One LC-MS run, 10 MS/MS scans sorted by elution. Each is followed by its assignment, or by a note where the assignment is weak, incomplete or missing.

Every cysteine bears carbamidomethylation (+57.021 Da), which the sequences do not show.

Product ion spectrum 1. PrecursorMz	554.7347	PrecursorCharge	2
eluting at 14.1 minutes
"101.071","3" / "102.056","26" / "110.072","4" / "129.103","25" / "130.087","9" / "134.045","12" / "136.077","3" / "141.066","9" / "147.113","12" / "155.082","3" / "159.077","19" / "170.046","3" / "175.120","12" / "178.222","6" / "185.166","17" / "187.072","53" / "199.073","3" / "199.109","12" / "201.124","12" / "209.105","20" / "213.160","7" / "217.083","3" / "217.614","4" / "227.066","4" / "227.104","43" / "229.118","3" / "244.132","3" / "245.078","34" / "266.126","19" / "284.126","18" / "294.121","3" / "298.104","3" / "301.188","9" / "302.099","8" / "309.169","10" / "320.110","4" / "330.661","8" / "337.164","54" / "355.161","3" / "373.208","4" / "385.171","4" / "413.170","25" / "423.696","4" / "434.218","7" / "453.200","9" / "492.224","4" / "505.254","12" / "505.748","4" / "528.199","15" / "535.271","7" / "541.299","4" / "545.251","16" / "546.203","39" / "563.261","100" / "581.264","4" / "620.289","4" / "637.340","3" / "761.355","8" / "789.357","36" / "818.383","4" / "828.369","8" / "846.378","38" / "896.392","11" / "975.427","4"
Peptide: AHGAPEPEGED, probability 0.99
Chemical formula: C45H65N13O20
Mass error: +7.2 ppm
Ion assignments: b(6) (563.261), b(4) (337.164), internal EG (187.072), internal PE (227.104), y(5) (546.203), b(9) (846.378), b(8) (789.357), y(2)-H2O (245.078), immonium E (102.056), internal EPEG (413.170), b(2) (209.105), internal EG-CO (159.077), b(3) (266.126), internal PEG (284.126), b(6)-H2O (545.251), y(5)-H2O (528.199), internal PE-CO (199.109), y(1) (134.045), a(4) (309.169), internal PEPE (453.200), a(8) (761.355), b(7) 2+ (330.661), y(3)-H2O (302.099), b(9)-H2O (828.369), a(6) (535.271), b(5) (434.218), y(3) (320.110), a(9) (818.383), b(10) (975.427), b(5) 2+ (217.614), immonium H (110.072), b(9) 2+ (423.696), internal GAPE (355.161)

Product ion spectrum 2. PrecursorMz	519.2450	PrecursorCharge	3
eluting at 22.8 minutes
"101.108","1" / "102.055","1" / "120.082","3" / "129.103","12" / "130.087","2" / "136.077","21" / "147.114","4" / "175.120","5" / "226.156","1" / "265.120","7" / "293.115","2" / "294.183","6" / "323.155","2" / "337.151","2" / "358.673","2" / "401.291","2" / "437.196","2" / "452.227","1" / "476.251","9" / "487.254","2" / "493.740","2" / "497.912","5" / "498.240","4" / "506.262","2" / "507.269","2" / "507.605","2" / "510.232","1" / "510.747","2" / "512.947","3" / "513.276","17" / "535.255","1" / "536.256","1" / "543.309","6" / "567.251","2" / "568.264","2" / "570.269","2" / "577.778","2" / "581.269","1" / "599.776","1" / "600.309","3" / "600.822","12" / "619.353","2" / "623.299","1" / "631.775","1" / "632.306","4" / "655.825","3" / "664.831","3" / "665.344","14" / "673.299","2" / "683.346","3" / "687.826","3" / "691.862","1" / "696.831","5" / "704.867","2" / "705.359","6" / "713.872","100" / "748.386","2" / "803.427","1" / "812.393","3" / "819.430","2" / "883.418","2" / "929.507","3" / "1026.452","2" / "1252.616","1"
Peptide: YEKDHAELM[Oxidation]EFK, probability 0.99
Chemical formula: C69H102N16O23S
Mass error: +6.9 ppm
Ion assignments: immonium Y (136.077), y(5)-H2O (665.344), y(1)-H2O (129.103), a(2) (265.120), y(2) (294.183), precursor-CH4SO 3+ (497.912), y(11) 2+ (696.831), precursor-CH4SO 3+ 13C (498.240), y(10) 2+ (632.306), y(1) (147.114), y(11)-CH4SO 2+ (664.831), y(11)-H2O 2+ (687.826), y(10)-CH4SO 2+ (600.309), y(5) (683.346), immonium F (120.082), y(6) (812.393), b(2) (293.115), y(7) (883.418), y(1)-NH3 (130.087), b(5) 2+ (337.151), b(5) (673.299), y(6)-CH4SO (748.386), b(8) 2+ (493.740), y(5)-CH4SO (619.353), y(7)-CH4SO (819.430), y(4) (570.269), y(4)-CH4SO (506.262), b(9) 2+ (567.251), y(9) 2+ (568.264), y(8) 2+ (510.747), b(7) 2+ (437.196), b(10) 2+ (631.775), y(10)-H2O 2+ (623.299), immonium K (101.108), internal EKDH (510.232), y(9)-CH4SO 2+ (536.256), internal KDHA (452.227), immonium E (102.055)

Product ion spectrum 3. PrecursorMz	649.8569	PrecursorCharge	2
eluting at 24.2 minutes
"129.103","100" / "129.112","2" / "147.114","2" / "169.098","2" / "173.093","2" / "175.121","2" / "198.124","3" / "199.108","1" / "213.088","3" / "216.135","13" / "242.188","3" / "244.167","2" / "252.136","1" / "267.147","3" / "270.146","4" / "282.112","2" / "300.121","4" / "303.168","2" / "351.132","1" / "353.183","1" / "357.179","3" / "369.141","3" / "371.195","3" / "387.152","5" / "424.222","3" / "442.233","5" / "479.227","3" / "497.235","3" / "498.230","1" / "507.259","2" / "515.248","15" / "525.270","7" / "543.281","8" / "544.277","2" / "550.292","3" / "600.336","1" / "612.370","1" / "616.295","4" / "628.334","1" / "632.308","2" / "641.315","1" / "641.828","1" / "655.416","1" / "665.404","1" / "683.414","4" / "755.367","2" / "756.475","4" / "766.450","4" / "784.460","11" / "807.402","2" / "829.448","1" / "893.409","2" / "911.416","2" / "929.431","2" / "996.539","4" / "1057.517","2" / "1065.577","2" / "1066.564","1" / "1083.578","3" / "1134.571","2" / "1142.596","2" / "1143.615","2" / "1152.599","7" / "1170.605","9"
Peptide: KLPATTATPDSS[Dehydrated]K, probability 0.90
Chemical formula: C56H95N15O20
Mass error: +8.8 ppm
Ion assignments: y(1)-H2O (129.103), y(5) (515.248), y(2) (216.135), b(8) (784.460), y(12) (1170.605), internal PATTAT (543.281), b(12) (1152.599), internal PATTA (442.233), b(10) (996.539), b(8)-H2O (766.450), internal PDS (300.121), b(7) (683.414), y(6) (616.295), internal PAT (270.146), a(8) (756.475), internal PDSS[Dehydrated] (369.141), y(2)-H2O (198.124), b(11) (1083.578), b(2) (242.188), internal PATT (371.195), y(5)-H2O (497.235), y(11) (1057.517), b(12)-H2O (1134.571), internal PATTAT 13C (544.277), y(1) (147.114), internal PDS-H2O (282.112), y(3) (303.168), internal PAT-H2O (252.136), a(7) (655.416), b(6) (612.370), y(5)-H2O 13C (498.230), y(2)-NH3 (199.108), b(7)-H2O (665.404)

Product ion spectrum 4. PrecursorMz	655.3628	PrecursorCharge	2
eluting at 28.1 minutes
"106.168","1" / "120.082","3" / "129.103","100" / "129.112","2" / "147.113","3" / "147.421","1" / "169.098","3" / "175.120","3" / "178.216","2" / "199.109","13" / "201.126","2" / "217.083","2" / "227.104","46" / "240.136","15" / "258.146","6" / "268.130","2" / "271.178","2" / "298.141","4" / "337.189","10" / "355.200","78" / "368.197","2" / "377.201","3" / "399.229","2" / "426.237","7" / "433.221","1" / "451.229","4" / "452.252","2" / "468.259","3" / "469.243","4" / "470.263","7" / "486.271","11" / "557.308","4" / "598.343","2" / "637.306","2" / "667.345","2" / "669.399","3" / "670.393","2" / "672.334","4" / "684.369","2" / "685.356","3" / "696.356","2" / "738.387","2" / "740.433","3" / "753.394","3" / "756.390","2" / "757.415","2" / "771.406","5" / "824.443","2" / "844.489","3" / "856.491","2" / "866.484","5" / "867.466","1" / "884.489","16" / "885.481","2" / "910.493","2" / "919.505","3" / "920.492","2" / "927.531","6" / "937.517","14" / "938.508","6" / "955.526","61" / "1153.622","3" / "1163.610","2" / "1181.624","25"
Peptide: KAASQPTSLAPE[Dehydrated]K, probability 0.90
Chemical formula: C57H96N16O19
Mass error: +5.6 ppm
Ion assignments: y(1)-H2O (129.103), y(3) (355.200), b(10) (955.526), y(12) (1181.624), b(9) (884.489), y(2)-H2O (240.136), b(10)-H2O (937.517), internal PT (199.109), b(5) (486.271), y(3)-H2O (337.189), internal PTSLA (470.263), y(4) (426.237), a(10) (927.531), b(10)-NH3 (938.508), y(2) (258.146), b(8) (771.406), b(9)-H2O (866.484), b(5)-NH3 (469.243), b(8)-H2O 2+ (377.201), internal AP (169.098), y(1) (147.113), b(5)-H2O (468.259), b(8)-H2O (753.394), b(7)-NH3 (667.345), b(12) (1163.610), b(9) 13C (885.481), a(9) (856.491), internal PTSL (399.229), b(7) (684.369), b(3) (271.178), internal SL (201.126), b(9)-NH3 (867.466)

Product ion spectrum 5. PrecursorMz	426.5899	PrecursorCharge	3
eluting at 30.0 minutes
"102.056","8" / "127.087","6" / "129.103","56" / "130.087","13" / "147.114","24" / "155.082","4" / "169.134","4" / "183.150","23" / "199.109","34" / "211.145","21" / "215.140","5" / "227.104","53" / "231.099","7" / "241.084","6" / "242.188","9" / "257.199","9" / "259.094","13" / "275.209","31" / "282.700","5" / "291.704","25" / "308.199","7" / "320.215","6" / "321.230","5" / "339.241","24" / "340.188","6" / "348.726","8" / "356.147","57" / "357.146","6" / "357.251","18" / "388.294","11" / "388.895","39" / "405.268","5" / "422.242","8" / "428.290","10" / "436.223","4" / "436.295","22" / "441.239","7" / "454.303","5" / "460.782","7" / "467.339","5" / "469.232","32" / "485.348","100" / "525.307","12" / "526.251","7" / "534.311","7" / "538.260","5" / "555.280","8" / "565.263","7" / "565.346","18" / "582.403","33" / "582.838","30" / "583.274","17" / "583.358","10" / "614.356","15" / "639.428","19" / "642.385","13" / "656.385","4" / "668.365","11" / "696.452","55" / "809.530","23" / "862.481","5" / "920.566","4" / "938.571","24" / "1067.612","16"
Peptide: LLARKNM[Oxidation]VSTK at M+1, probability 0.80 / none of these, probability 0.20
Ion assignments: y(1)-H2O (129.103), b(6) (696.452), b(5) (582.403), b(5) 2+ (291.704), y(1) (147.114), b(4)-H2O (436.295), y(1)-NH3 (130.087), b(6) 2+ (348.726), b(7) 2+ (422.242), b(5)-H2O 2+ (282.700), b(4) (454.303)

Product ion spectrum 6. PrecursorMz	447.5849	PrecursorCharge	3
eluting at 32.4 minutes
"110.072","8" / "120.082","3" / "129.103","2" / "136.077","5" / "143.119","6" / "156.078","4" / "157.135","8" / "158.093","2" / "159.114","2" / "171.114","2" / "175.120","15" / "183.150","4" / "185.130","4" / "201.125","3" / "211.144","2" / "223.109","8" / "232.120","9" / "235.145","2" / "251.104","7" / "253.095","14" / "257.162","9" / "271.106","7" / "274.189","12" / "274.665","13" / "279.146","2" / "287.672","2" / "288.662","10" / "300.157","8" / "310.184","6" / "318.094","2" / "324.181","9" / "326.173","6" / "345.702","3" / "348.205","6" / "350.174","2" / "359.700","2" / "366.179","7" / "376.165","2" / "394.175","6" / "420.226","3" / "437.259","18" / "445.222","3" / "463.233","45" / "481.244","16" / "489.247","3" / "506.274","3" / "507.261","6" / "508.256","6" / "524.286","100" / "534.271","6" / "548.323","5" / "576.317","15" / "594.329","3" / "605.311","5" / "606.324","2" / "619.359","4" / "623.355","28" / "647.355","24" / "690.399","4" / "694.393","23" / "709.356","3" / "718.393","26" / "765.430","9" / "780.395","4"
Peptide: PIHDIAAVSYVR, probability 0.99
Chemical formula: C61H97N17O17
Mass error: +6.0 ppm
Ion assignments: y(4) (524.286), b(4) (463.233), y(5) (623.355), b(7) (718.393), b(6) (647.355), y(6) (694.393), b(5) (576.317), y(1) (175.120), internal HD (253.095), y(2) (274.189), b(5) 2+ (288.662), y(2)-NH3 (257.162), b(6) 2+ (324.181), b(4) 2+ (232.120), y(7) (765.430), internal SY-CO (223.109), internal IA-CO (157.135), immonium H (110.072), internal DIA (300.157), internal SY (251.104), internal IHD (366.179), y(4)-NH3 (507.261), internal AV-CO (143.119), b(3) (348.205), a(5) (548.323), immonium Y (136.077), internal IA (185.130), a(7) (690.399), a(6) (619.359), a(2) (183.150), b(4)-H2O (445.222), y(4)-H2O (506.274), y(3)-NH3 (420.226), internal AV (171.114), internal VSY (350.174), y(1)-NH3 (158.093), y(5)-NH3 (606.324), b(7) 2+ (359.700), b(2) (211.144)

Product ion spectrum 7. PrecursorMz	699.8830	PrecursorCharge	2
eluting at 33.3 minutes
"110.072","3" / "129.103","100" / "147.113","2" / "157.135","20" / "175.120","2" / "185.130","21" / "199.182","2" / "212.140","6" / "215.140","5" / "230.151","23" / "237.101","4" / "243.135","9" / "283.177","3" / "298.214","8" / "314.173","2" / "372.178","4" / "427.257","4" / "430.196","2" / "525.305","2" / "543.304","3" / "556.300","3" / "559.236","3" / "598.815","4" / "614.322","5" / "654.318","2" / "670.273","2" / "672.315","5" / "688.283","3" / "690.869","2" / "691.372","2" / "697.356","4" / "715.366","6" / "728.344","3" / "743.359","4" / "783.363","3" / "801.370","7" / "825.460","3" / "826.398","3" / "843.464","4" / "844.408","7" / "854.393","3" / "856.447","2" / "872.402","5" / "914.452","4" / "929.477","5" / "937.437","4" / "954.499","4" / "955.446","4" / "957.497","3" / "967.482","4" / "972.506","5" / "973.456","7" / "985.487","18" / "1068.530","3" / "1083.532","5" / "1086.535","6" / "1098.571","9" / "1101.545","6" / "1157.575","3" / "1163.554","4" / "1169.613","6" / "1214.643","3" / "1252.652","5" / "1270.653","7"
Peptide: AIIEEGDKEIAT[Dehydrated]K, probability 0.90
Chemical formula: C61H103N15O22
Mass error: +8.0 ppm
Ion assignments: y(1)-H2O (129.103), y(2) (230.151), b(2) (185.130), a(2) (157.135), b(9) (985.487), b(10) (1098.571), internal IE (243.135), b(3) (298.214), b(11) (1169.613), y(10) (1101.545), y(2)-H2O (212.140), y(10)-H2O (1083.532), b(12) (1252.652), y(9) (972.506), internal IE-CO (215.140), b(9)-H2O (967.482), b(4) (427.257), y(11)-H2O 2+ (598.815), y(8) (843.464), y(9)-H2O (954.499), internal IEE (372.178), y(3)-H2O (283.177), b(7) (728.344), y(11) (1214.643), b(5) (556.300), a(9) (957.497), y(8)-H2O (825.460), b(8) (856.447), y(5)-H2O (525.305), y(1) (147.113), internal EIA (314.173), internal EGDK (430.196), precursor-NH3 2+ (691.372), precursor-H2O 2+ (690.869)

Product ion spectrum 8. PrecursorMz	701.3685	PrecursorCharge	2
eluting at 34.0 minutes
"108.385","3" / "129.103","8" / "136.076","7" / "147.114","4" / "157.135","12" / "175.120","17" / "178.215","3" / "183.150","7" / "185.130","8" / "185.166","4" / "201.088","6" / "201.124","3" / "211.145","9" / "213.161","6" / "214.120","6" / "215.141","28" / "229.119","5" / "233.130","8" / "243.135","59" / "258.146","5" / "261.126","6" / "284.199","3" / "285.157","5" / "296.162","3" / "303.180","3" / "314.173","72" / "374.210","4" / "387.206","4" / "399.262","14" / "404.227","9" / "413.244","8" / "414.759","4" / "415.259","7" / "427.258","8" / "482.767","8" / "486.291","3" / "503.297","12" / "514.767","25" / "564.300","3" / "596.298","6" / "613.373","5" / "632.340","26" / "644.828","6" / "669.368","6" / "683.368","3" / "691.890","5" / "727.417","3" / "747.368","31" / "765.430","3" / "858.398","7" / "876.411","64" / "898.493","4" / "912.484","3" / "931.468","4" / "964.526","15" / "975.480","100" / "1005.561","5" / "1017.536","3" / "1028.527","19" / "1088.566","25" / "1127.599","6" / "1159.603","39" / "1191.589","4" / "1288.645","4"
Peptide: LEAIVEDEVTQR, probability 0.99
Chemical formula: C59H100N16O23
Mass error: +5.5 ppm
Ion assignments: y(8) (975.480), b(3) (314.173), y(7) (876.411), b(2) (243.135), y(10) (1159.603), y(6) (747.368), a(2) (215.141), y(5) (632.340), y(9) (1088.566), y(1) (175.120), a(4) (399.262), internal AI-CO (157.135), y(4) (503.297), y(3) (404.227), internal EAIV (413.244), b(4) (427.258), internal AI (185.130), y(7)-H2O (858.398), y(11) 2+ (644.828), internal EA (201.088), internal IV (213.161), internal VE (229.119), internal IV-CO (185.166), y(11) (1288.645), b(3)-H2O (296.162), y(2) (303.180), internal VT (201.124), internal AIV (284.199)

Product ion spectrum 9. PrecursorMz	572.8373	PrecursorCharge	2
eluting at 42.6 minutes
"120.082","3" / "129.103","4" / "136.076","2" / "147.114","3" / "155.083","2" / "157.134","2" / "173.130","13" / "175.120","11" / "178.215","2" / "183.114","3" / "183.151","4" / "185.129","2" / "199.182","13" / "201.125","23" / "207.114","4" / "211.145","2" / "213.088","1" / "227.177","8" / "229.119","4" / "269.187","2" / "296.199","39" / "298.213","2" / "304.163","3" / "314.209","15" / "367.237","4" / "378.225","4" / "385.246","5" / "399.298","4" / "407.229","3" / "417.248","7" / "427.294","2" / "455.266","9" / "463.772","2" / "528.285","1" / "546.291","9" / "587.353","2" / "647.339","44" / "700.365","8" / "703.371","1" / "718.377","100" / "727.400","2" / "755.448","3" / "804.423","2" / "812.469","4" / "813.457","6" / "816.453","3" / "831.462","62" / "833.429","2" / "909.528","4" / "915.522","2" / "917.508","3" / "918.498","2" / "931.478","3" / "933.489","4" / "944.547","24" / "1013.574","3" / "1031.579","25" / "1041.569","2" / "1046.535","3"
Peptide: LSLLATEIER, probability 0.99
Chemical formula: C50H89N13O17
Mass error: +8.8 ppm
Ion assignments: y(6) (718.377), y(7) (831.462), y(5) (647.339), b(3)-H2O (296.199), y(9) (1031.579), y(8) (944.547), b(2) (201.125), b(3) (314.209), a(2) (173.130), internal LL-CO (199.182), y(1) (175.120), y(4) (546.291), internal LL (227.177), y(6)-H2O (700.365), y(3) (417.248), y(7)-H2O (813.457), internal SLLA (385.246), a(4) (399.298), b(2)-H2O (183.114), y(7)-H2O 2+ (407.229), y(9)-H2O (1013.574), y(2) (304.163), internal LA (185.129), y(8)-H2O 2+ (463.772), internal LA-CO (157.134), b(4) (427.294), internal LLA (298.213), y(4)-H2O (528.285)

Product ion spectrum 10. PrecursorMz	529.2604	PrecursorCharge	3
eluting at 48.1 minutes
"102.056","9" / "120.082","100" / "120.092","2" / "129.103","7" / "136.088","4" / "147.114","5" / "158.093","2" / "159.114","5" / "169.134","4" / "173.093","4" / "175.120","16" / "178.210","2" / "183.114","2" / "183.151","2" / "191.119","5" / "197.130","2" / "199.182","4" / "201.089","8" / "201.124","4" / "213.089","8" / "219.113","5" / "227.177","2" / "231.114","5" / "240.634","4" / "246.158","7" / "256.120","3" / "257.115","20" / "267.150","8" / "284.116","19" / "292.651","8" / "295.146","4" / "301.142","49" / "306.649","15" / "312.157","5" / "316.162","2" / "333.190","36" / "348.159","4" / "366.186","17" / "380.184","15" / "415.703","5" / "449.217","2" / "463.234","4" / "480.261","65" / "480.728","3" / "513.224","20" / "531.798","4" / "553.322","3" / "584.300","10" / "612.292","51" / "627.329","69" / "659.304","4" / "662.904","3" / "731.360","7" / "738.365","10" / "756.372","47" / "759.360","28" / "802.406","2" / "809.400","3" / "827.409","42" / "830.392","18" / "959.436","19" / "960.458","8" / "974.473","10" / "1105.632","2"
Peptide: [Delta:H(2)C(2)]-HHPDVFAEFFSAR, probability 0.75 / none of these, probability 0.25
Ion assignments: immonium F (120.082), y(5) (627.329), y(4) (480.261), b(5) (612.292), b(2) (301.142), y(6) (756.372), y(7) (827.409), y(3) (333.190), b(6) (759.360), b(4) (513.224), b(4) 2+ (257.115), b(8) (959.436), b(7) (830.392), y(1) (175.120), b(6) 2+ (380.184), b(5) 2+ (306.649), y(6)-H2O (738.365), y(8) (974.473), a(5) (584.300), immonium E (102.056), internal AE (201.089), internal PD (213.089), internal FF-CO (267.150), y(2) (246.158), a(6) (731.360), internal FA (219.113), internal FA-CO (191.119), b(7) 2+ (415.703), internal PDV (312.157), y(4) 2+ (240.634), internal AE-CO (173.093), y(4)-NH3 (463.234), internal FAE (348.159), internal FF (295.146), internal PDVFAE (659.304), a(1) (136.088), y(7)-H2O (809.400), y(1)-NH3 (158.093), y(3)-NH3 (316.162), internal HPDV (449.217), a(7) (802.406)

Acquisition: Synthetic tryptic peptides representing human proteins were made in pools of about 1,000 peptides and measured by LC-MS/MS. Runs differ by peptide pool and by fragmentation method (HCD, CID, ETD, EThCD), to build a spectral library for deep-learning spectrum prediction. Conditions of this sample: run type: standard; material: synthetic tryptic peptide pool. Instrument: Orbitrap Fusion ETD, HCD. No biological sample was used; the peptides were synthesised.